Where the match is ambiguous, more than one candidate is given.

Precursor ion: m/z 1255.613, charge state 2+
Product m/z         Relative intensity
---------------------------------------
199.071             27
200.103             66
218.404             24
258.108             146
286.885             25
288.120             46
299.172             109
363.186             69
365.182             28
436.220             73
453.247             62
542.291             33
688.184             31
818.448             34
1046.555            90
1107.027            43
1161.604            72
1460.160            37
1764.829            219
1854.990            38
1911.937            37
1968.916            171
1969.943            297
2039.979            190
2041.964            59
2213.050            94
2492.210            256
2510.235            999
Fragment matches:
363.186	y3
818.448	y6
1046.555	y8
1161.604	y9
1764.829	y15
1911.937	y16
1968.916	y17
2039.979	y18
200.103	b2
299.172	b3
542.291	b6
453.247	b5-H2O
Assignment: QAVTAAGFGC(cam)MAAIDVERWLSEK
Estimated probability: 90%
Modified residues: carbamidomethylation on C10 | Formula: C109H172N30O34S2 | Calculated monoisotopic mass: 2509.2094 Da | Explained intensity: 34% | Cleavages seen: 10 of 22 | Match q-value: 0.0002 | Protein: Thioredoxin reductase (trxB, A0A060HHJ1)

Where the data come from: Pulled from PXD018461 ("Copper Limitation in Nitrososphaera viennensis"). The origin of the sample is Nitrososphaera viennensis EN76. The digest was prepared with trypsin. Instrument | Q Exactive Plus. Note that fragments of known charge are reported as if singly charged.